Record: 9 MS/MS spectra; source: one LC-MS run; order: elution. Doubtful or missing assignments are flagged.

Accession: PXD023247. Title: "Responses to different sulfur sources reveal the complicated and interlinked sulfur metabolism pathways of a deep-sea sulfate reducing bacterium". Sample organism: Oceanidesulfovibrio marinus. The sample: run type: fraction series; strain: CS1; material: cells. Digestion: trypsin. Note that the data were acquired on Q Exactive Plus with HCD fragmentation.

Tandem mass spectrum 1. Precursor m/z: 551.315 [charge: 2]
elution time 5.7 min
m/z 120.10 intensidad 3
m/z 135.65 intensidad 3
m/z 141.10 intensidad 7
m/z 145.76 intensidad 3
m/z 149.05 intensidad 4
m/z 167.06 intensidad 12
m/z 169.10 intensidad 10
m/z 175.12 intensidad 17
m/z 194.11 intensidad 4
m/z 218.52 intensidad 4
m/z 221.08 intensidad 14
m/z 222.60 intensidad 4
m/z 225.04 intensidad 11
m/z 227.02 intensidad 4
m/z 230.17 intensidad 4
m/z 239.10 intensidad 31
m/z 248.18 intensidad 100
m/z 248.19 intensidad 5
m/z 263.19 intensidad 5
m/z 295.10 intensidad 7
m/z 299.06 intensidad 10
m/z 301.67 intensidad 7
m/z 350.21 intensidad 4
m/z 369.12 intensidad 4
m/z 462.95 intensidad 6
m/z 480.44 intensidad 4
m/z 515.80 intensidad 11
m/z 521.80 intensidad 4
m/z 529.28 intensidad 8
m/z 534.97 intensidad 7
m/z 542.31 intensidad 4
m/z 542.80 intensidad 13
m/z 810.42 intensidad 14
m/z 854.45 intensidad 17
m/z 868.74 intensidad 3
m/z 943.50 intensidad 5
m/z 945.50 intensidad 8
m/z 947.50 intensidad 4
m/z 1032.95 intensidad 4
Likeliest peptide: none found

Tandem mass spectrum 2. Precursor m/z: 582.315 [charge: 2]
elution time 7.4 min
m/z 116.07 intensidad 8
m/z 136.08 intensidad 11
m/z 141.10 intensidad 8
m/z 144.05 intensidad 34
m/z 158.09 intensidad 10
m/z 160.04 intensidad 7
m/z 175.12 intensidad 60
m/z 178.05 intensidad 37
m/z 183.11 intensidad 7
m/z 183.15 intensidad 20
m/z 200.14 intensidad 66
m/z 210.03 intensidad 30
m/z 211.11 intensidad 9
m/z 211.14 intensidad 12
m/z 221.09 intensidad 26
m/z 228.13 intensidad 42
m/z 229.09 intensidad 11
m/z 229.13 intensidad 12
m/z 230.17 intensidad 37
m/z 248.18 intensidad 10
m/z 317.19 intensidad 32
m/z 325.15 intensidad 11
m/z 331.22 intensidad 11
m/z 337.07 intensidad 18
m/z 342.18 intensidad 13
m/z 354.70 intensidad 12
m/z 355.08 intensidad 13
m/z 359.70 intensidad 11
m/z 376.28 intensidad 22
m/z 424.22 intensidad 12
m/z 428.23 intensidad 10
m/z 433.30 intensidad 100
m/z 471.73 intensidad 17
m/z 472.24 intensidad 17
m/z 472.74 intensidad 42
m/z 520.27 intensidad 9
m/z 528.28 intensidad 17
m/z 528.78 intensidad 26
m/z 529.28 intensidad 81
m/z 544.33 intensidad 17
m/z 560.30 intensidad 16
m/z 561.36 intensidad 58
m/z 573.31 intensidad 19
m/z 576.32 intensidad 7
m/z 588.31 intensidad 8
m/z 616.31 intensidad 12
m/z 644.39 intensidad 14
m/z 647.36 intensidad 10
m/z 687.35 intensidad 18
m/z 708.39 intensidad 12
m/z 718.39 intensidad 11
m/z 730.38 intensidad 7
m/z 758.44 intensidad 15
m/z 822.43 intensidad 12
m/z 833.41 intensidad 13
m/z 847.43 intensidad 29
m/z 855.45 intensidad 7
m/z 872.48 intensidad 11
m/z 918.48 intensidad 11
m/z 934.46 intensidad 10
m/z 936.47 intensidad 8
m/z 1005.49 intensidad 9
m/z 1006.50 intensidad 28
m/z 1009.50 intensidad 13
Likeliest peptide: [+229.1629]-TGSTAAEAAR
Confidence: 0.90
Modifications: a TMT 6/10/11-plex tag on the N-terminus
Calculated mass: 1162.6145 Da
Assigned peaks: 158.09 y1-NH3; 175.12 y1; 229.13 y2-NH3; 230.17 intact tag; 317.19 y3; 331.22 b1; 428.23 y4-H2O; 573.31 parent-H2O 2+; 576.32 b4; 588.31 y6; 647.36 b5; 718.39 b6; 833.41 y9; 847.43 b7; 918.48 b8

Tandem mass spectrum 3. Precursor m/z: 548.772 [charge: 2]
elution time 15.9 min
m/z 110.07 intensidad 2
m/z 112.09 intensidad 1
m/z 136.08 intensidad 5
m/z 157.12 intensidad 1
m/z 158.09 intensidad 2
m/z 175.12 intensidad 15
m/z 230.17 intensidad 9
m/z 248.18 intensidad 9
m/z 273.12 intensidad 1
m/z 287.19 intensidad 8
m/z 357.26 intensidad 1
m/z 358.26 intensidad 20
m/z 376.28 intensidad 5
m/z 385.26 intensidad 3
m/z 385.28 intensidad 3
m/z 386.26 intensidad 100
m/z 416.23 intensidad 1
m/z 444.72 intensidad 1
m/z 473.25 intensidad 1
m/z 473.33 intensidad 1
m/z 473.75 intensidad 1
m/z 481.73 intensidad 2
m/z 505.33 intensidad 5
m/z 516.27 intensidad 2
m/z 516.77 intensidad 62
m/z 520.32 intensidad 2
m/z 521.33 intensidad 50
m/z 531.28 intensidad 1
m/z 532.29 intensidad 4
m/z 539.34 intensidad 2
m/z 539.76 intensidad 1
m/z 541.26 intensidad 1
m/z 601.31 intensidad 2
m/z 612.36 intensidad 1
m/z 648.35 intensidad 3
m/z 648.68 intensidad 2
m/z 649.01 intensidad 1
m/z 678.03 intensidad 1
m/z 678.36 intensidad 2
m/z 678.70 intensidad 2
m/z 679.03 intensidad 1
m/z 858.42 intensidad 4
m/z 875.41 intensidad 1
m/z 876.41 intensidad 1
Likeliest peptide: [+229.1629]-GEM[+15.9949]LMDR
Confidence: 0.30
Other candidates: [+229.1629]-GEMLM[+15.9949]DR, probability 0.10; none of these, probability 0.60
These differ only in where the modification sits.
Assigned peaks, assuming the first: 112.09 imm(R-NH3); 158.09 y1-NH3; 175.12 y1; 230.17 intact tag; 273.12 y2-NH3; 287.19 b1; 416.23 b2; 516.27 y4-H2O; 516.77 parent-CH4SO 2+; 539.76 parent-H2O 2+; 612.36 b4-CH4SO; 858.42 b6-CH4SO

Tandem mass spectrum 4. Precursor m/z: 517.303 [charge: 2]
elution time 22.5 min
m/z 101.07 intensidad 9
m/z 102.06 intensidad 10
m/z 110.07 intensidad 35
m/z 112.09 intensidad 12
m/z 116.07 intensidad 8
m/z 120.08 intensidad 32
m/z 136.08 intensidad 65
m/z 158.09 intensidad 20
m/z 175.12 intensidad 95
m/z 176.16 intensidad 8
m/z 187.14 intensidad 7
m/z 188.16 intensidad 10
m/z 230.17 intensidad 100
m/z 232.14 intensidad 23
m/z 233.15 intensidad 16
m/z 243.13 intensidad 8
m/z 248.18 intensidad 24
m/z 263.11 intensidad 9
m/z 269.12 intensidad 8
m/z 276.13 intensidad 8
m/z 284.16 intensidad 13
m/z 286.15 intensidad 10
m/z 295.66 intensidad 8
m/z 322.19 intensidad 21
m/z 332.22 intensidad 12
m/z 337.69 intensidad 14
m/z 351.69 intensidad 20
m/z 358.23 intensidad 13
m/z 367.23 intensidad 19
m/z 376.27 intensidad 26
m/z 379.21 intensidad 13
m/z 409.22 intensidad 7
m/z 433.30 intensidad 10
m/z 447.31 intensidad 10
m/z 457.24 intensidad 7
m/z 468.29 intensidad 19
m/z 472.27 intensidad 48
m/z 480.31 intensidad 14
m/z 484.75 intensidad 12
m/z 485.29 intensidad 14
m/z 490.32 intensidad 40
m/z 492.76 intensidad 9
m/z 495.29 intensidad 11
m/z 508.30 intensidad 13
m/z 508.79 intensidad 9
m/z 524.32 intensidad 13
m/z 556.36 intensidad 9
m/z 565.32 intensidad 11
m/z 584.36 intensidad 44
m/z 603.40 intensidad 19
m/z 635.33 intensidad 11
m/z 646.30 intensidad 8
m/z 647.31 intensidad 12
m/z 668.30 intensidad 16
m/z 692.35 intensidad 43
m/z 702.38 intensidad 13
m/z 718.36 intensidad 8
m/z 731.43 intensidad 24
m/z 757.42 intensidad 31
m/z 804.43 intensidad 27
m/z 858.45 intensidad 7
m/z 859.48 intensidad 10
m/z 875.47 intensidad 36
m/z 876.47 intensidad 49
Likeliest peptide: no confident match

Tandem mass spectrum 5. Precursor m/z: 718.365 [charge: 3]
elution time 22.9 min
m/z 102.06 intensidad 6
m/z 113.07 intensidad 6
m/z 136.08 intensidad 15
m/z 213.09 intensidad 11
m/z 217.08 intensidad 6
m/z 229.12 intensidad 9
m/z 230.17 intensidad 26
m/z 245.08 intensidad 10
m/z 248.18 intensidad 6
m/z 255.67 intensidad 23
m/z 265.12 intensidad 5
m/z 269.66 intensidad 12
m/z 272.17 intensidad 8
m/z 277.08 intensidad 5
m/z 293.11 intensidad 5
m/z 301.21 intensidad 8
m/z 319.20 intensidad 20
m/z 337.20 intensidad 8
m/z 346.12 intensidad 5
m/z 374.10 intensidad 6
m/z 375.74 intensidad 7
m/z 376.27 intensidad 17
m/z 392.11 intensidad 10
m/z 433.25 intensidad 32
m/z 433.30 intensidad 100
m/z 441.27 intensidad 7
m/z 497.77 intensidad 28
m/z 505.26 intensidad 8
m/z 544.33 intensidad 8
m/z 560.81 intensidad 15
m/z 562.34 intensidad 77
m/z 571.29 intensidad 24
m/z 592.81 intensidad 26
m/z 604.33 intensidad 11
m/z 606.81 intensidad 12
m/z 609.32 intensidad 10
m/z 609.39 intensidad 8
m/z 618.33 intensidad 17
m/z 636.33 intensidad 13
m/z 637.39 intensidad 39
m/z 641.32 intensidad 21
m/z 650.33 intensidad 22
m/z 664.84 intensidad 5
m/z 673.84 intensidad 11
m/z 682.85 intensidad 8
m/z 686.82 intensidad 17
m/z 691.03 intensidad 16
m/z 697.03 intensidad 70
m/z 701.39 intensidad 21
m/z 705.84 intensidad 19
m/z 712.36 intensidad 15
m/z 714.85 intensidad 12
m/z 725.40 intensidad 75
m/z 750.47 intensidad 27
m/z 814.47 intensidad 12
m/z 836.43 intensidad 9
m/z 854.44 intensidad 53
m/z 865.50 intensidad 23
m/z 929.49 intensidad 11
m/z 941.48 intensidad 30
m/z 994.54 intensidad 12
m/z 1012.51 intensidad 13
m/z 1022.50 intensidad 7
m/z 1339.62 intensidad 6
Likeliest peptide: none found

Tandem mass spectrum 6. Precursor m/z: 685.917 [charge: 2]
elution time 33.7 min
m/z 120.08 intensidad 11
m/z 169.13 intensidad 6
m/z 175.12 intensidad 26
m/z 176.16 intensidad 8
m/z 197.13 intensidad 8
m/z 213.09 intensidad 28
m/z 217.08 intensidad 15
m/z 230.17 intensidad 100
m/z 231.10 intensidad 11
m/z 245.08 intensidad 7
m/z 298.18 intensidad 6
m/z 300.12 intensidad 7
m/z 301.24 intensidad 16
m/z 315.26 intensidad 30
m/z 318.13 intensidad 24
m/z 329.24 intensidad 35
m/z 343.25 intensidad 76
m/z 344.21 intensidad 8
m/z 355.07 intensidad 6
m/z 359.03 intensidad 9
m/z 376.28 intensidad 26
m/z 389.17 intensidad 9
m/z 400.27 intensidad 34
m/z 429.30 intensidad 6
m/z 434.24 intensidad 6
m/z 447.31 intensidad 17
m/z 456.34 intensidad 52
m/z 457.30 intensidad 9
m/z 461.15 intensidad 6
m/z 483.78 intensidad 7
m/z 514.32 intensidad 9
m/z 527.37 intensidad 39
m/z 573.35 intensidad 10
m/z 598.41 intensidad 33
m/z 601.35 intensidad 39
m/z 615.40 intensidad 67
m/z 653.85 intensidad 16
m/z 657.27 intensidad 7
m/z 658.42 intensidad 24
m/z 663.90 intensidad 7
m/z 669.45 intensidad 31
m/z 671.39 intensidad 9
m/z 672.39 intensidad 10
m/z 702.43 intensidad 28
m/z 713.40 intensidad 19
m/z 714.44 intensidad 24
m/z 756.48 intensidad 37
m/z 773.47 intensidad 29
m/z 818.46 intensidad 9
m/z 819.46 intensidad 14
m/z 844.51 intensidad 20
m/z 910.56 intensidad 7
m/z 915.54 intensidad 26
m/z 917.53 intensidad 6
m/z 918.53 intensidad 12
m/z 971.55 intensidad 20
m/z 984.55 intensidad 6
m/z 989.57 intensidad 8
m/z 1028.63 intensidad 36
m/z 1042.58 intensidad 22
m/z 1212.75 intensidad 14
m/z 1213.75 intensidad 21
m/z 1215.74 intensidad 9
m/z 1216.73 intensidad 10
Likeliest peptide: [+229.1629]-VAPTDATVLVR
Confidence: 0.65
Other candidates: none of these, probability 0.35
Assigned peaks: 175.12 y1; 230.17 intact tag; 301.24 a1; 329.24 b1; 400.27 b2; 658.42 y6; 713.40 b5; 971.55 y9; 984.55 b8; 1042.58 y10
Likely also present: [+229.1629]-ILAAASPAAK[+229.1629], charge 2, m/z 685.94; its peaks: 376.28 y1; 447.31 y2; 456.34 b2; 527.37 b3; 598.41 b4; 615.40 y4; 669.45 b5; 702.43 y5; 756.48 b6; 773.47 y6; 844.51 y7; 915.54 y8; 1028.63 y9

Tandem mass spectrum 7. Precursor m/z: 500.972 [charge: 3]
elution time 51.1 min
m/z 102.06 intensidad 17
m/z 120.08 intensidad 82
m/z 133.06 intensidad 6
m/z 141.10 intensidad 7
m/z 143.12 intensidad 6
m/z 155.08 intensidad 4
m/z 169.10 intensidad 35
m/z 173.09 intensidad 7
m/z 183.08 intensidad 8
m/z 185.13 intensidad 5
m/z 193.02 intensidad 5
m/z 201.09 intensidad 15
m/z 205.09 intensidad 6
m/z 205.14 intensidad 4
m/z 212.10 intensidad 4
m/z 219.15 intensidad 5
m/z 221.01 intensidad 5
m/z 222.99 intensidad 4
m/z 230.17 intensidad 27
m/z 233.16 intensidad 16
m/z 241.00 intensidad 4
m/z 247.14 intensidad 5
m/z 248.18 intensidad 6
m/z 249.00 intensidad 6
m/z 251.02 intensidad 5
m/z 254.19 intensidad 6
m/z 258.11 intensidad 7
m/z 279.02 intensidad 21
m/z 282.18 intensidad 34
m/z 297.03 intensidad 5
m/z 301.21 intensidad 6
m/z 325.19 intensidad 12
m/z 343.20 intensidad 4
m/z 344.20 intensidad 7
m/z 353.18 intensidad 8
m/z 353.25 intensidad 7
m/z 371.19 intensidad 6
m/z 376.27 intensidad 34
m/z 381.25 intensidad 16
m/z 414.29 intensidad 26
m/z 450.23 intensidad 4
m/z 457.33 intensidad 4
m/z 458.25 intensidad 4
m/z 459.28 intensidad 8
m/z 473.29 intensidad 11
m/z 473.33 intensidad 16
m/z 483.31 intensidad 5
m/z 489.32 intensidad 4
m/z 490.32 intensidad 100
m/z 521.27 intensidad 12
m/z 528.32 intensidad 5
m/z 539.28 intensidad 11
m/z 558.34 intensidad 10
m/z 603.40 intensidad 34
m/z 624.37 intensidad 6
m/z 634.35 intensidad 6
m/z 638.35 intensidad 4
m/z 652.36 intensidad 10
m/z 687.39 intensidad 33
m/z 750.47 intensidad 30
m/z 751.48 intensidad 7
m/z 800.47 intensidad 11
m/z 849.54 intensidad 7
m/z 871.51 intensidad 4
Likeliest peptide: [+229.1629]-RHDLFLGGK[+229.1629]
Confidence: 0.40
Other candidates: none of these, probability 0.60
Assigned peaks: 120.08 imm(F); 230.17 intact tag; 376.27 y1; 473.29 y3-NH3; 490.32 y3; 603.40 y4; 638.35 b3; 750.47 y5

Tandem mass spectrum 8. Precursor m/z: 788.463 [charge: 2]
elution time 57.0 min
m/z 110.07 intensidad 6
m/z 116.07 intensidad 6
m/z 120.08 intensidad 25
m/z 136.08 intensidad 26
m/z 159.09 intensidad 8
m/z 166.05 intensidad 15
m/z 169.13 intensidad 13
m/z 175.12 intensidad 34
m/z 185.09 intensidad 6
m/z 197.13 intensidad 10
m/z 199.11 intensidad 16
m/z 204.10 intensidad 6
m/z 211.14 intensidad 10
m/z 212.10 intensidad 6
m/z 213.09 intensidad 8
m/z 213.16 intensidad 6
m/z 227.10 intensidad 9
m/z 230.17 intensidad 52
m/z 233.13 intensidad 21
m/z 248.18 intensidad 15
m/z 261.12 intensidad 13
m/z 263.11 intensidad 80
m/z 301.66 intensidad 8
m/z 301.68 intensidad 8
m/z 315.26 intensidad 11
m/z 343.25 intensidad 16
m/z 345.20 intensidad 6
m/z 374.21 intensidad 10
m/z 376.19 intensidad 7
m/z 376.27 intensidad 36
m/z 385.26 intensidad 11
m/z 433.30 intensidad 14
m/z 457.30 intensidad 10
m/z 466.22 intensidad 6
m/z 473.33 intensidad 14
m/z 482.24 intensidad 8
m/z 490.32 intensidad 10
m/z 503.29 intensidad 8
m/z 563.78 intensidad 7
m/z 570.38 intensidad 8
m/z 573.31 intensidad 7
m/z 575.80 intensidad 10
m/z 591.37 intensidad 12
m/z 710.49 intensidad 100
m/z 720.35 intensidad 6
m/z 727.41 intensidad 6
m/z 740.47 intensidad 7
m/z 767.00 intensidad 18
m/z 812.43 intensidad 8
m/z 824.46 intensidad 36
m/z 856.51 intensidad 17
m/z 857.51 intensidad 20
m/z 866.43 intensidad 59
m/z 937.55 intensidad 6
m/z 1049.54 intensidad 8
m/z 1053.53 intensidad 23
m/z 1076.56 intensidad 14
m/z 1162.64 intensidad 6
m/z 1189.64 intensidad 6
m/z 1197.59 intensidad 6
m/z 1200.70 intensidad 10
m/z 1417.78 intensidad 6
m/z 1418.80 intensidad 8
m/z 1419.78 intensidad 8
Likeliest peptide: [+229.1629]-IC[+57.0215]TFDPLIVLR
Confidence: 0.70
Other candidates: none of these, probability 0.30
Assigned peaks: 120.08 imm(F); 175.12 y1; 230.17 intact tag; 315.26 a1; 343.25 b1; 503.29 b2; 710.49 y6; 866.43 b5; 1076.56 b7; 1189.64 b8

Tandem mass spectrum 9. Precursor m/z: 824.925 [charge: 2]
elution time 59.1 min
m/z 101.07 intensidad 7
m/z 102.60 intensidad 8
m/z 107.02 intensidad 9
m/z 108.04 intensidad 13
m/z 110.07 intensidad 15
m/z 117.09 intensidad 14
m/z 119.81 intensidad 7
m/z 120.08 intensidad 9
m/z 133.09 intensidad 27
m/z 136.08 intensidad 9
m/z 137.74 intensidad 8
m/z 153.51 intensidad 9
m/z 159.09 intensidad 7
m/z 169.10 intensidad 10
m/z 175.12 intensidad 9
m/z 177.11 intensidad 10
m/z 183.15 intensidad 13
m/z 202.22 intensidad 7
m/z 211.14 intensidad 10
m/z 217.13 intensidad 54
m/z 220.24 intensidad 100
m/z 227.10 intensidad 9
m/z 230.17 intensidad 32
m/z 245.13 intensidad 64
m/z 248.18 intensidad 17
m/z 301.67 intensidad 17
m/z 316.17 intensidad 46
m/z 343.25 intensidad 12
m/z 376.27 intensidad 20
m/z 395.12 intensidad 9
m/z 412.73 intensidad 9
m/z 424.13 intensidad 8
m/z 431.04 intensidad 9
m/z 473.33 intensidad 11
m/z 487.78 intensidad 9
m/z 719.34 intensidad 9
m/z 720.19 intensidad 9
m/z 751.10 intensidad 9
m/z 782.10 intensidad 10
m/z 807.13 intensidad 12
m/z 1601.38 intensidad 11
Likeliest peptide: no reliable match